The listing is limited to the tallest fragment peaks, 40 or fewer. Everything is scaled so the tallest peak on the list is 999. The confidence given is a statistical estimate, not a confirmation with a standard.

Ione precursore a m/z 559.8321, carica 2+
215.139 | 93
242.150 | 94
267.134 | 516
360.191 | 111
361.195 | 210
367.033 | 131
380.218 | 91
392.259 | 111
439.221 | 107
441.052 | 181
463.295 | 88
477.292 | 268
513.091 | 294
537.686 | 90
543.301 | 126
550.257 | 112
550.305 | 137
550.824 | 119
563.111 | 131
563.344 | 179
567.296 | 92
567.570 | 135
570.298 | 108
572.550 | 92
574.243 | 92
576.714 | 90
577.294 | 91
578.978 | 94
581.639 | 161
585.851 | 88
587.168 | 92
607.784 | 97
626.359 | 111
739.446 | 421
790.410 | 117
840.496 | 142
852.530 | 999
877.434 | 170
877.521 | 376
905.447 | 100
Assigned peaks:
- int. IT, 215.139
- b2, 242.150
- y2, 267.134
- y3, 380.218
- b9++, 477.292
- precursor-H2O++, 550.824
- b6, 626.359
- b7, 739.446
- b8, 852.530
- y8, 877.521
Peptide matches: {"IQKGQALITF": 0.99}
Modifications: none
Theoretical neutral mass: 1117.6495 Da
Mass error: +0.1 ppm
Bonds covered: 5 of 9
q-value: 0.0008
Protein: N-myc-interactor (NMI, Q13287)
Measured neutral mass: 1117.650 Da
Stretches of unproven order: I1-Q2, K3-A6

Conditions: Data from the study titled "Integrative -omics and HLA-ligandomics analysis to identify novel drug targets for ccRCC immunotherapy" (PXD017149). This one is from Homo sapiens. HLA ligandomics of clear cell renal cell carcinoma tumors, paired non-tumor kidney tissue and benign tissues was used to find tumor-exclusive HLA-presented peptides. These were intersected with ccRCC-enriched pathway genes from transcriptomics to propose immunotherapy targets. Sample conditions: material: tumor tissue; clinical group: clear cell renal cell carcinoma; extract: HLA class I peptides (W6/32 immunoprecipitation). Peptides analyzed as is, no protease digest. Spectra from LTQ Orbitrap, fragmentation method CID.